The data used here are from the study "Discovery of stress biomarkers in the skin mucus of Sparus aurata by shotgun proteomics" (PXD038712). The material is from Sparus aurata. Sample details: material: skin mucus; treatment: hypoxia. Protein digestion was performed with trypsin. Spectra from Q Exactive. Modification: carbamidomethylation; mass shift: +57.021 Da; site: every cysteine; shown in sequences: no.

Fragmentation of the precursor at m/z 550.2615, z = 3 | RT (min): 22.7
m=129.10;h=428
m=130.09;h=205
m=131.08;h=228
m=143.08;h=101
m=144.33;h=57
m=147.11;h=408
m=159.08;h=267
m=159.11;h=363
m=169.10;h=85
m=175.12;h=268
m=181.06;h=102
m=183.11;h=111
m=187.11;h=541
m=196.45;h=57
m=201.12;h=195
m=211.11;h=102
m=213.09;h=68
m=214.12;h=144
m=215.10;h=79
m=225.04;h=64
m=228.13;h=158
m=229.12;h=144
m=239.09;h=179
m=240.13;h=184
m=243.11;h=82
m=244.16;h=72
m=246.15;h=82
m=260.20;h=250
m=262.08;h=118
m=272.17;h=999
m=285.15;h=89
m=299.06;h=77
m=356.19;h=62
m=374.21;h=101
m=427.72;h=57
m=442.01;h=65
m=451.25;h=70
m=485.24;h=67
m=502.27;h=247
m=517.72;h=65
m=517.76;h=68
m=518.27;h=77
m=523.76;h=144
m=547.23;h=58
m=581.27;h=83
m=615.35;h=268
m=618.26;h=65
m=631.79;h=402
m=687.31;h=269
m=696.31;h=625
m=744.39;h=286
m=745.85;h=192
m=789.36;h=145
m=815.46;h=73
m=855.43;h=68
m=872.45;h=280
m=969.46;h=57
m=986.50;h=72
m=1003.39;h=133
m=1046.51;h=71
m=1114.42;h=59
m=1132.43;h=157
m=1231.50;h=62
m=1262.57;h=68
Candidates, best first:
1. ASVETDEENREEIK	99%
Mods: none
Chemical formula: C66H109N19O30
Theoretical neutral mass: 1647.7588 Da
Bond coverage: 8 of 13
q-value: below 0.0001
Protein's organism: Sparus aurata
Observed mass: 1647.763 Da
Residues whose order the peaks leave open: E7-E12
Annotated peaks: 147.11 y1, 260.20 y2, 1046.51 y8, 523.76 y8(2+), 581.27 y9(2+), 1262.57 y10, 631.79 y10(2+), 696.31 y11(2+), 745.85 y12(2+), 789.36 y13(2+), 159.08 b2, 129.10 y1-18, 130.09 y1-17, 687.31 y11-18(2+), 240.13 b3-18, 131.08 a2